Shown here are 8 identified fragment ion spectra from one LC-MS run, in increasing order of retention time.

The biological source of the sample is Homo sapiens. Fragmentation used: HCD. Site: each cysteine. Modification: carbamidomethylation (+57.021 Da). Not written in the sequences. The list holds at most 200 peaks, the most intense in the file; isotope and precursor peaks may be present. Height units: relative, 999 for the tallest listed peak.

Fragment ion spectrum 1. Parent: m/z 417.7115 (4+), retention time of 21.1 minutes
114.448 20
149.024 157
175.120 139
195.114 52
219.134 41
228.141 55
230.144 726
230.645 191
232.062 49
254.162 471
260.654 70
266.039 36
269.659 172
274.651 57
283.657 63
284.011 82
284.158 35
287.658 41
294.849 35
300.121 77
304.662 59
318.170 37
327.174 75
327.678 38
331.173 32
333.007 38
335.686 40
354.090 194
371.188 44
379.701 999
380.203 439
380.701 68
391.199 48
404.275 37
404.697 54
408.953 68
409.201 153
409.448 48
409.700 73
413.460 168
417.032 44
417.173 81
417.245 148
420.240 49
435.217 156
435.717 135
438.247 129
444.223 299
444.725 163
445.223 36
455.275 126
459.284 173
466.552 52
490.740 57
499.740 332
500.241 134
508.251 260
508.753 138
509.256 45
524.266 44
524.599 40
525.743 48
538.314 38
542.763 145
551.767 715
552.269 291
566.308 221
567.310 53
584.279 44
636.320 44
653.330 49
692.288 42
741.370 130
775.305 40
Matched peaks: 175.12 is y1; 230.14 is y3^2; 230.65 is y3^2 13C; 254.16 is b2; 274.65 is b5-H2O^2; 283.66 is b5^2; 284.16 is b5^2 13C; 287.66 is y4^2; 300.12 is internal PSD; 318.17 is b6-H2O^2; 327.17 is b6^2; 327.68 is b6^2 13C; 331.17 is y5^2; 371.19 is y6-NH3^2; 379.70 is y6^2; 380.20 is y6^2 13C; 380.70 is y6^2 13C2; 391.20 is b7^2; 413.46 is p-NH3^4; 420.24 is b4-H2O; 435.22 is y7-H2O^2; 435.72 is y7-H2O^2 13C; 438.25 is b4; 444.22 is y7^2; 444.73 is y7^2 13C; 445.22 is y7^2 13C2; 459.28 is y3; 499.74 is y8-NH3^2; 500.24 is y8-NH3^2 13C; 508.25 is y8^2; 508.75 is y8^2 13C; 509.26 is y8^2 13C2; 524.27 is y13^3; 524.60 is y13^3 13C; 538.31 is a5; 542.76 is y9-H2O^2; 551.77 is y9^2; 552.27 is y9^2 13C; 566.31 is b5; 567.31 is b5 13C; 584.28 is internal PSDQR; 636.32 is b6-NH3; 741.37 is y6-NH3
Putative peptide: PRPSQSQEPSDQRR
ID confidence: 0.99
Precursor error: +2.0 ppm
Intensity explained: 77%

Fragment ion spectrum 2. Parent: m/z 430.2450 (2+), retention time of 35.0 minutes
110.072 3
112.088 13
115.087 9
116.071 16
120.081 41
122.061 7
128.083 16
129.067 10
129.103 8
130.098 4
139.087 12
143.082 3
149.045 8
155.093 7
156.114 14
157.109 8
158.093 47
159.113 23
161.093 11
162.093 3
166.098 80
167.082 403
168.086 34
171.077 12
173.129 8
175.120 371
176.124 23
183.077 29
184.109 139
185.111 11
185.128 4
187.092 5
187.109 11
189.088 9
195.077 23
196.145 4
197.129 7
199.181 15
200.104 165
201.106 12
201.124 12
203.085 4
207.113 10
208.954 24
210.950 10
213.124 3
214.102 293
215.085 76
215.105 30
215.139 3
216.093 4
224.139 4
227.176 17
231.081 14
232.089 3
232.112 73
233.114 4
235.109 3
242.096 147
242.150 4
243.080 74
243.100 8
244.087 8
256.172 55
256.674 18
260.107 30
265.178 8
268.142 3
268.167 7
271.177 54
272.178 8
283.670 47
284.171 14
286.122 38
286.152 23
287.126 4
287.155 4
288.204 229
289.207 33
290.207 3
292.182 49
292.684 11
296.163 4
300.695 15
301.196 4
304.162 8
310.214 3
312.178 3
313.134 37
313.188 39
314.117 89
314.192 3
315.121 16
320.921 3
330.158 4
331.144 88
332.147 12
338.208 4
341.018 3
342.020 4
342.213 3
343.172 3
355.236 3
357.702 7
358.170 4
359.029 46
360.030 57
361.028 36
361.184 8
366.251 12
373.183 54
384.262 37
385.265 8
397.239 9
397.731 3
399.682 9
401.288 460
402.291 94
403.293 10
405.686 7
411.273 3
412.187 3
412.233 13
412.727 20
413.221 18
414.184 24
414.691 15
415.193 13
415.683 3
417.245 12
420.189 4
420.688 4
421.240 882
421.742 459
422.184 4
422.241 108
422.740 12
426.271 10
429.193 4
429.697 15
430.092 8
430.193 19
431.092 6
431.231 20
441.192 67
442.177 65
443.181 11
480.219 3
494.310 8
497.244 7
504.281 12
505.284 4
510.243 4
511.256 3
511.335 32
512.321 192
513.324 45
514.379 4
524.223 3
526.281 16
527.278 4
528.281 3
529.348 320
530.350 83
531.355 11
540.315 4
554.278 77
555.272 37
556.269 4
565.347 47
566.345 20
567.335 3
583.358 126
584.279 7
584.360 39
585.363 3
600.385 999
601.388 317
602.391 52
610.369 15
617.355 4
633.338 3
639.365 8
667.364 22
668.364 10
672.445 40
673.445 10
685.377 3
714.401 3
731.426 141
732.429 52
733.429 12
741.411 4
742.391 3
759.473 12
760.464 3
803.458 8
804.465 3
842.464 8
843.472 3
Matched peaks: 112.09 is imm(R-NH3); 157.11 is y1-H2O; 158.09 is y1-NH3; 175.12 is y1; 176.12 is y1 13C; 199.18 is internal LL-CO; 200.10 is internal AQ; 201.11 is internal AQ 13C; 203.09 is internal MA; 227.18 is internal LL; 232.11 is a2; 233.11 is a2 13C; 242.10 is b2-H2O; 242.15 is internal QL; 243.08 is b2-NH3; 243.10 is b2-H2O 13C; 260.11 is b2; 265.18 is y4^2; 271.18 is y2-NH3; 272.18 is y2-NH3 13C; 288.20 is y2; 289.21 is y2 13C; 292.18 is y5-NH3^2; 292.68 is y5-NH3^2 13C; 300.70 is y5^2; 301.20 is y5^2 13C; 313.13 is b3-H2O; 313.19 is internal AQL; 314.12 is b3-NH3; 314.19 is internal AQL 13C; 315.12 is b3-NH3 13C; 331.14 is b3; 332.15 is b3 13C; 355.24 is internal QLL; 357.70 is y6-NH3^2; 384.26 is y3-NH3; 385.27 is y3-NH3 13C; 401.29 is y3; 402.29 is y3 13C; 403.29 is y3 13C2; 421.24 is p-H2O^2; 421.74 is p-H2O^2 13C; 422.24 is p-H2O^2 13C2; 422.74 is p-H2O^2 13C3; 426.27 is internal AQLL; 441.19 is b4-H2O; 442.18 is b4-NH3; 443.18 is b4-NH3 13C; 511.34 is y4-H2O; 512.32 is y4-NH3; 513.32 is y4-NH3 13C; 529.35 is y4; 530.35 is y4 13C; 531.36 is y4 13C2; 554.28 is b5-H2O; 583.36 is y5-NH3; 584.36 is y5-NH3 13C; 585.36 is y5-NH3 13C2; 600.39 is y5; 601.39 is y5 13C; 602.39 is y5 13C2; 667.36 is b6-H2O; 668.36 is b6-H2O 13C; 685.38 is b6; 714.40 is y6-NH3; 731.43 is y6; 732.43 is y6 13C; 733.43 is y6 13C2
Putative peptide: QMAQLLR
ID confidence: 0.99
Precursor error: +1.0 ppm
Intensity explained: 72%

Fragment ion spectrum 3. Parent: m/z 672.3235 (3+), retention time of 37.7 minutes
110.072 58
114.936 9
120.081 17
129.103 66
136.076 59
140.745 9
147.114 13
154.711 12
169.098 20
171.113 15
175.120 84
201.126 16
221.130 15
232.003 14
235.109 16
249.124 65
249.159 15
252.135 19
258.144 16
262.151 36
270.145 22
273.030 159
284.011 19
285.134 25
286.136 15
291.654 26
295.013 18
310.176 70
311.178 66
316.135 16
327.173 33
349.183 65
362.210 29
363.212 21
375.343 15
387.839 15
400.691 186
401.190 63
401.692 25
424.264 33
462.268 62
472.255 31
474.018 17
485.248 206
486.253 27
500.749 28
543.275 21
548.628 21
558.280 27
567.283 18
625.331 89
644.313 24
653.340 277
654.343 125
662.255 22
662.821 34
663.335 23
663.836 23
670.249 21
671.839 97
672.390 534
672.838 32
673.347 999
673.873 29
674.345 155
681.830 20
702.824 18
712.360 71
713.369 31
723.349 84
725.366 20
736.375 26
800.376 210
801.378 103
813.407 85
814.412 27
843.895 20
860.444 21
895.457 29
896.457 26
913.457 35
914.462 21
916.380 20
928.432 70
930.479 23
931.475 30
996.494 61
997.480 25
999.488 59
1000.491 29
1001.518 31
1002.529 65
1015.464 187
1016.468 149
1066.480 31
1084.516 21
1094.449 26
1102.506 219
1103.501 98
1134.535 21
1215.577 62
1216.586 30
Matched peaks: 136.08 is imm(Y); 169.10 is internal PA; 175.12 is y1; 201.13 is internal IS; 262.15 is y2; 291.65 is b6^2; 316.14 is internal PAM[Oxidation]; 327.17 is b7^2; 349.18 is y3; 400.69 is b8^2; 401.19 is b8^2 13C; 401.69 is b8^2 13C2; 462.27 is y4; 485.25 is b5; 486.25 is b5 13C; 500.75 is b10^2; 625.33 is y5; 653.34 is b7; 654.34 is b7 13C; 712.36 is y6; 713.37 is y6 13C; 736.38 is b8-CH4SO; 800.38 is b8; 801.38 is b8 13C; 813.41 is y7; 814.41 is y7 13C; 895.46 is b9-H2O; 896.46 is b9-H2O 13C; 913.46 is b9; 914.46 is b9 13C; 928.43 is y8; 1015.46 is y9; 1016.47 is y9 13C; 1102.51 is y10; 1103.50 is y10 13C; 1215.58 is y11; 1216.59 is y11 13C
Putative peptide: RGVGDPAM[Oxidation]ISSDTSYLSSR
ID confidence: 0.99
Precursor error: +3.0 ppm
Intensity explained: 45%

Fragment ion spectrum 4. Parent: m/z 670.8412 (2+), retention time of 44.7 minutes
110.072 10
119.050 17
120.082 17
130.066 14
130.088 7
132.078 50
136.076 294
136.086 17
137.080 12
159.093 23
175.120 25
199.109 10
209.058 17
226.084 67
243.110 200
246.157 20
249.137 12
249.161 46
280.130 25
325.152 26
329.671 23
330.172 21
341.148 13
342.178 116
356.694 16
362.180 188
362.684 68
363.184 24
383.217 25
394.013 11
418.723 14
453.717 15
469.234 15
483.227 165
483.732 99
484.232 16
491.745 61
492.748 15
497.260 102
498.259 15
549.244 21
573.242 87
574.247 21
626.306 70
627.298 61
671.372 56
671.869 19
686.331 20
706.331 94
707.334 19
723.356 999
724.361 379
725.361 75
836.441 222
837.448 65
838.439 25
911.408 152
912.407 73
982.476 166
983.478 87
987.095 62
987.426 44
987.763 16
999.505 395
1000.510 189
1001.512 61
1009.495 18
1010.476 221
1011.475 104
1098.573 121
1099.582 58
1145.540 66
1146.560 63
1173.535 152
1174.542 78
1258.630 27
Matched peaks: 110.07 is imm(H); 136.08 is imm(Y); 137.08 is imm(Y) 13C; 175.12 is y1; 226.08 is b2-NH3; 243.11 is b2; 246.16 is y2; 325.15 is b3-NH3; 341.15 is internal PEN; 342.18 is b3; 362.18 is y6^2; 362.68 is y6^2 13C; 363.18 is y6^2 13C2; 383.22 is y3; 418.72 is y7^2; 491.75 is y8-NH3^2; 497.26 is y4; 549.24 is internal PENHA; 626.31 is y5; 706.33 is y6-NH3; 707.33 is y6-NH3 13C; 723.36 is y6; 724.36 is y6 13C; 725.36 is y6 13C2; 836.44 is y7; 837.45 is y7 13C; 982.48 is y8-NH3; 983.48 is y8-NH3 13C; 999.51 is y8; 1000.51 is y8 13C; 1001.51 is y8 13C2; 1098.57 is y9; 1099.58 is y9 13C
Putative peptide: NQVYLPENHAR
ID confidence: 0.99
Precursor error: +3.4 ppm
Intensity explained: 68%

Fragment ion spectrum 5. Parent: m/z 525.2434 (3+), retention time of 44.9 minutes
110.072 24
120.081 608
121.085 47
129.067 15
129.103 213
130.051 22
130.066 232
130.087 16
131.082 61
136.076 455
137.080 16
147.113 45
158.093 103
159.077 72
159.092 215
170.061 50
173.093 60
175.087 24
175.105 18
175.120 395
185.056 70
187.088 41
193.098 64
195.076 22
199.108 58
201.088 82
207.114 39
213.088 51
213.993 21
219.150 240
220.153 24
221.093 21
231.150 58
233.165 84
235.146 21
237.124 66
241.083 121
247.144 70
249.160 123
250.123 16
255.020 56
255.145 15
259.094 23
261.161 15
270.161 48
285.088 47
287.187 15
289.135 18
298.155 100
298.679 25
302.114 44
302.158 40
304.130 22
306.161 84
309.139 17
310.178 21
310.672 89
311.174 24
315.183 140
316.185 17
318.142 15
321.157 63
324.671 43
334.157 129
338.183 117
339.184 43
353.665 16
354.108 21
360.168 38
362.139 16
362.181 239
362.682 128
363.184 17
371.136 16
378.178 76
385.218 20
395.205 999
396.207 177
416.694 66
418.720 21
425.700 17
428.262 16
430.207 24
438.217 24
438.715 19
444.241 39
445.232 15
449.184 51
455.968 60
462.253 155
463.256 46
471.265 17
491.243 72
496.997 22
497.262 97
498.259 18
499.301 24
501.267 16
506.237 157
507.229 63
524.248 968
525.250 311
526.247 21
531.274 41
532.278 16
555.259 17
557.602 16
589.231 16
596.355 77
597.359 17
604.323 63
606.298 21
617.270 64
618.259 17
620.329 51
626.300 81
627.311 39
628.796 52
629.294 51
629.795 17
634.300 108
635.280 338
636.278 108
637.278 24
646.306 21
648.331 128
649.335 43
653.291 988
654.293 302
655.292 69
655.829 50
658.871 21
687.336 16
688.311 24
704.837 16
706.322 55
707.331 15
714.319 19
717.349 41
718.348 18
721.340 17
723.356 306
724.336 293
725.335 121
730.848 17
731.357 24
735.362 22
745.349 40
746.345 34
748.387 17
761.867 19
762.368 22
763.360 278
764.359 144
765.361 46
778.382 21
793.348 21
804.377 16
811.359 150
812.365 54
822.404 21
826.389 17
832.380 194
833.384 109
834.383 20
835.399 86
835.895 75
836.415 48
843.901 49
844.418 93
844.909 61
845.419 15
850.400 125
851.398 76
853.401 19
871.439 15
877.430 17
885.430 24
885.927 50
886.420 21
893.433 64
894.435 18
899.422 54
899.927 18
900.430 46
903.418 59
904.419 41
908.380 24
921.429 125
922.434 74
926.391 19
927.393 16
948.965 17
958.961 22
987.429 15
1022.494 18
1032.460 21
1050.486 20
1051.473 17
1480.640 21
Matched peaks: 120.08 is imm(F); 121.09 is imm(F) 13C; 131.08 is internal SA-CO; 136.08 is imm(Y); 137.08 is imm(Y) 13C; 158.09 is b2^2; 159.08 is internal SA; 159.09 is imm(W); 173.09 is internal AE-CO; 175.12 is y1; 193.10 is internal GY-CO; 201.09 is internal AE; 221.09 is internal GY; 241.08 is internal EE-H2O; 259.09 is internal EE; 287.19 is a2; 298.16 is b2-NH3; 302.11 is internal WD; 306.16 is internal WF-CO; 315.18 is b2; 316.19 is b2 13C; 318.14 is y5-H2O^2; 321.16 is y2-NH3; 324.67 is b4^2; 334.16 is internal WF; 338.18 is y2; 339.18 is y2 13C; 353.67 is y6-H2O^2; 378.18 is y3-NH3; 395.21 is y3; 396.21 is y3 13C; 416.69 is b6-H2O^2; 425.70 is b6^2; 444.24 is b3-H2O; 449.18 is internal FWD; 462.25 is b3; 463.26 is b3 13C; 506.24 is y4-H2O; 635.28 is y5-H2O; 636.28 is y5-H2O 13C; 637.28 is y5-H2O 13C2; 648.33 is b4; 649.34 is b4 13C; 653.29 is y5; 654.29 is y5 13C; 655.29 is y5 13C2; 706.32 is y6-H2O; 707.33 is y6-H2O 13C; 724.34 is y6; 725.34 is y6 13C; 735.36 is a5; 745.35 is b5-H2O; 763.36 is b5; 764.36 is b5 13C; 765.36 is b5 13C2; 793.35 is y7-H2O; 811.36 is y7; 812.37 is y7 13C; 832.38 is b6-H2O; 833.38 is b6-H2O 13C; 834.38 is b6-H2O 13C2; 850.40 is b6; 851.40 is b6 13C; 893.43 is a7; 894.44 is a7 13C; 903.42 is b7-H2O; 904.42 is b7-H2O 13C; 908.38 is y8-H2O; 921.43 is b7; 922.43 is b7 13C; 926.39 is y8; 927.39 is y8 13C; 1032.46 is b8-H2O
Putative peptide: KWFWDSAEEGYR
ID confidence: 0.99
Precursor error: +5.5 ppm
Intensity explained: 58%

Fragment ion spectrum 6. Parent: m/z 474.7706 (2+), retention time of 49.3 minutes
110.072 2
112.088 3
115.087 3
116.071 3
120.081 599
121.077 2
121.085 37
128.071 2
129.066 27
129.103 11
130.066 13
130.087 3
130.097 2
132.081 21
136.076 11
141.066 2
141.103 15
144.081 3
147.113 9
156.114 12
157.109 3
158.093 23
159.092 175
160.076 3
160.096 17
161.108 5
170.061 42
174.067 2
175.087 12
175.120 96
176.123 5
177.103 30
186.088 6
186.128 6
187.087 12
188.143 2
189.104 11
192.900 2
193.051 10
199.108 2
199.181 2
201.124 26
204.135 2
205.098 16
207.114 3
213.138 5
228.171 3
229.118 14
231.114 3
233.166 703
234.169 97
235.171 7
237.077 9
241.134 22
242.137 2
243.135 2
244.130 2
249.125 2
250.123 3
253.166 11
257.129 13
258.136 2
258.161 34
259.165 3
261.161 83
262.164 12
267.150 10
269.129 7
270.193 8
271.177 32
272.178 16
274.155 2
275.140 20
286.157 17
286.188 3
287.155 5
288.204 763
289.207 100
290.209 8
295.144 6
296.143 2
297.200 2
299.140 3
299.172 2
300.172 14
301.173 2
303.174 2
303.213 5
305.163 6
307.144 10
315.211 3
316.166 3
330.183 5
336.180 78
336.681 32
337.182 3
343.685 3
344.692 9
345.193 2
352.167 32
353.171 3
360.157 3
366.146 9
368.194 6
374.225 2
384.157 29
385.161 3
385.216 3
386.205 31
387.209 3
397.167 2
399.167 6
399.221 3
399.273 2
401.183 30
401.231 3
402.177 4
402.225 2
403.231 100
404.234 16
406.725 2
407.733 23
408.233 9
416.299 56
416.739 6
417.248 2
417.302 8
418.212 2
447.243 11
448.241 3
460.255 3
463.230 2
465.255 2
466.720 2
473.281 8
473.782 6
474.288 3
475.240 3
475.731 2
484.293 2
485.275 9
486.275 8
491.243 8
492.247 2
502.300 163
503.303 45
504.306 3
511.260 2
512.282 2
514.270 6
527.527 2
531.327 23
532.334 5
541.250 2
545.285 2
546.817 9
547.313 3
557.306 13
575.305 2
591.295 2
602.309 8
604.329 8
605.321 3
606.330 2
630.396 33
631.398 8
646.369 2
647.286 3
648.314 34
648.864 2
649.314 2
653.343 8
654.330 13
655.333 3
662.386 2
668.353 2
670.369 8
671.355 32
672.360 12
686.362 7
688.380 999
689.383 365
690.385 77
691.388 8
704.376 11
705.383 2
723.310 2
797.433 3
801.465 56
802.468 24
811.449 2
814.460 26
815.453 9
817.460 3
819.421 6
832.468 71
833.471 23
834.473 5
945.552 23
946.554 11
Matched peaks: 112.09 is imm(R-NH3); 120.08 is imm(F); 121.09 is imm(F) 13C; 157.11 is y1-H2O; 158.09 is y1-NH3; 159.09 is imm(W); 160.10 is imm(W) 13C; 175.12 is y1; 176.12 is y1 13C; 201.12 is internal DL-CO; 229.12 is internal DL; 233.17 is a2; 234.17 is a2 13C; 235.17 is a2 13C2; 258.16 is internal WV-CO; 259.17 is internal WV-CO 13C; 261.16 is b2; 262.16 is b2 13C; 270.19 is y2-H2O; 271.18 is y2-NH3; 272.18 is internal IW-CO; 286.16 is internal WV; 288.20 is y2; 289.21 is y2 13C; 290.21 is y2 13C2; 300.17 is internal IW; 301.17 is internal IW 13C; 336.18 is y5-NH3^2; 336.68 is y5-NH3^2 13C; 337.18 is y5-NH3^2 13C2; 344.69 is y5^2; 345.19 is y5^2 13C; 385.22 is y3-H2O; 386.21 is y3-NH3; 387.21 is y3-NH3 13C; 401.18 is internal WVD; 401.23 is y6^2; 403.23 is y3; 404.23 is y3 13C; 447.24 is b3; 484.29 is y4-H2O; 485.28 is y4-NH3; 502.30 is y4; 503.30 is y4 13C; 504.31 is y4 13C2; 514.27 is internal IWVD; 670.37 is y5-H2O; 671.36 is y5-NH3; 672.36 is y5-NH3 13C; 688.38 is y5; 689.38 is y5 13C; 690.39 is y5 13C2; 691.39 is y5 13C3; 801.47 is y6; 802.47 is y6 13C
Putative peptide: FIWVDLR
ID confidence: 0.99
Precursor error: +4.0 ppm
Intensity explained: 81%

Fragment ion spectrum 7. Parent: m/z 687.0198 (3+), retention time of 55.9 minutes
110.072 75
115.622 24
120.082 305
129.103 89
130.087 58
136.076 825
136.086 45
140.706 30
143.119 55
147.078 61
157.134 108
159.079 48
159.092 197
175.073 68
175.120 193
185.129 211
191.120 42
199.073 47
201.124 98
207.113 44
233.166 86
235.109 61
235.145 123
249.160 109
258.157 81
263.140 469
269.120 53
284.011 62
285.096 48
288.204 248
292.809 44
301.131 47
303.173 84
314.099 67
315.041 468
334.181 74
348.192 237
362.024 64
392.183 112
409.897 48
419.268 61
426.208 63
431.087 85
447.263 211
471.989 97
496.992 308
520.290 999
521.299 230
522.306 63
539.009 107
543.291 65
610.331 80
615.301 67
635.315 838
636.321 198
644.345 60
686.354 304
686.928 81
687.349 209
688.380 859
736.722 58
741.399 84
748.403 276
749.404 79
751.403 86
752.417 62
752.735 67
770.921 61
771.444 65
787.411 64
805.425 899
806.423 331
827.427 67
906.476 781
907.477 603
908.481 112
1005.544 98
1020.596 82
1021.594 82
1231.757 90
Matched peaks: 120.08 is imm(F); 136.08 is imm(Y); 157.13 is a2; 159.08 is internal TG; 185.13 is b2; 201.12 is internal VT; 207.11 is internal AY-CO; 235.11 is internal AY; 258.16 is internal TR; 263.14 is y2; 334.18 is internal AYV; 348.19 is b3; 392.18 is internal YLD; 419.27 is a4; 426.21 is internal YVY; 447.26 is b4; 520.29 is y4; 610.33 is b5; 635.32 is y5; 636.32 is y5 13C; 748.40 is y6; 749.40 is y6 13C; 787.41 is y7-H2O; 805.43 is y7; 806.42 is y7 13C; 906.48 is y8; 907.48 is y8 13C; 908.48 is y8 13C2; 1005.54 is y9
Putative peptide: LAYVYLDSEVTGLDTRPF
ID confidence: 0.99
Precursor error: +3.2 ppm
Intensity explained: 59%

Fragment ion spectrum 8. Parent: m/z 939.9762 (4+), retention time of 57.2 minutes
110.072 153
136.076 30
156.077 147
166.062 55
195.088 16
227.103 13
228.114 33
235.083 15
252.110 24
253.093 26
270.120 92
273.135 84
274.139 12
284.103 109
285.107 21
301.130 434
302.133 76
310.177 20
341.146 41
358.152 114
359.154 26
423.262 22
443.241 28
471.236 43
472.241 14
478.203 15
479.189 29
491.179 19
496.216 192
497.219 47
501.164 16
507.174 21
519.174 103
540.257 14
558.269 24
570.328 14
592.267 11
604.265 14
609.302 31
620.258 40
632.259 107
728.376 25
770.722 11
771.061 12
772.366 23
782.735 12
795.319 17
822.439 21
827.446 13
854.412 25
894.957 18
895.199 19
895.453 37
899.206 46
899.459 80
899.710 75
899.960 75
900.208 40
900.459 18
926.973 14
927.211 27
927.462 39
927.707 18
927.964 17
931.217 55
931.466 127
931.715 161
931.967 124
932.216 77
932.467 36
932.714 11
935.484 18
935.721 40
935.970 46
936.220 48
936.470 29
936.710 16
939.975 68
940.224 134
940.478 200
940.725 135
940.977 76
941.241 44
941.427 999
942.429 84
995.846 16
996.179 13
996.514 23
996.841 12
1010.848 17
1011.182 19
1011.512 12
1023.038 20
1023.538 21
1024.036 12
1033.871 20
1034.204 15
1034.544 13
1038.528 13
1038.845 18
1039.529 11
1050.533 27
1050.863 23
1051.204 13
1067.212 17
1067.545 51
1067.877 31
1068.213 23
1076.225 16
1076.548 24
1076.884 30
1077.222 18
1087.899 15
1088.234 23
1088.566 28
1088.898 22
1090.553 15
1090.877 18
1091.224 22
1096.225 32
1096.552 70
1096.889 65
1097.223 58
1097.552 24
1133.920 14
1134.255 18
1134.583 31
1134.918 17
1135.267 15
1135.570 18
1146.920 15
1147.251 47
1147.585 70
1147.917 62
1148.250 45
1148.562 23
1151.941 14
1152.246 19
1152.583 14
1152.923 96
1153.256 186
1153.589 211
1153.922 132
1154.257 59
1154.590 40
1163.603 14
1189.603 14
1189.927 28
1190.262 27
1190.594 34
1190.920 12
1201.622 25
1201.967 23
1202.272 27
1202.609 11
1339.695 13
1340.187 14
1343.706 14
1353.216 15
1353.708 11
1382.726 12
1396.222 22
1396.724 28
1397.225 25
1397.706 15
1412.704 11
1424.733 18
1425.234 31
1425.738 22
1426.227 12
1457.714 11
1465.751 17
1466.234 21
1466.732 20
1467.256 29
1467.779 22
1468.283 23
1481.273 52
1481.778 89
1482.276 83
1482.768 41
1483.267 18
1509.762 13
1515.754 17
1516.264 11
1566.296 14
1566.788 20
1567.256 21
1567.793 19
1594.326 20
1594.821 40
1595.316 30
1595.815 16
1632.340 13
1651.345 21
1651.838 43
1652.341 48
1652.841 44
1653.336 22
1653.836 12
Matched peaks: 110.07 is imm(H); 136.08 is imm(Y); 156.08 is y1; 195.09 is internal HG; 227.10 is internal PE; 252.11 is y2-H2O; 253.09 is y2-NH3; 270.12 is y2; 273.14 is a2; 274.14 is a2 13C; 301.13 is b2; 302.13 is b2 13C; 341.15 is internal PEN; 358.15 is b3; 359.15 is b3 13C; 443.24 is a4; 471.24 is b4; 472.24 is b4 13C; 478.20 is y4-H2O; 479.19 is y4-NH3; 496.22 is y4; 497.22 is y4 13C; 540.26 is b5-H2O; 558.27 is b5; 609.30 is y5; 728.38 is b7; 772.37 is y6; 827.45 is b8; 854.41 is y7-NH3; 899.21 is y30^4; 899.46 is y30^4 13C; 899.71 is y30^4 13C2; 899.96 is y30^4 13C3; 935.72 is p-NH3^4; 935.97 is p-NH3^4 13C; 936.22 is p-NH3^4 13C2; 936.47 is p-NH3^4 13C3; 939.98 is p^4; 940.22 is p^4 13C; 940.48 is p^4 13C2; 940.73 is p^4 13C3; 995.85 is b25^3; 996.18 is b25^3 13C; 996.51 is b25^3 13C2; 996.84 is b25^3 13C3; 1067.21 is y26^3; 1067.55 is y26^3 13C; 1067.88 is y26^3 13C2; 1068.21 is y26^3 13C3; 1087.90 is b27^3; 1088.23 is b27^3 13C; 1088.57 is b27^3 13C2; 1088.90 is b27^3 13C3; 1096.23 is y27^3; 1096.55 is y27^3 13C; 1096.89 is y27^3 13C2; 1097.22 is y27^3 13C3; 1133.92 is y28^3; 1134.26 is y28^3 13C; 1134.58 is y28^3 13C2; 1134.92 is y28^3 13C3; 1152.92 is y29^3; 1153.26 is y29^3 13C; 1153.59 is y29^3 13C2; 1153.92 is y29^3 13C3; 1412.70 is y11; 1566.30 is b26-NH3^2; 1566.79 is b26-NH3^2 13C
Putative peptide: YHGLSGLVQYQMAQLLRDRDWINQVYLPENH
ID confidence: 0.90
Precursor error: +3.4 ppm
Intensity explained: 45%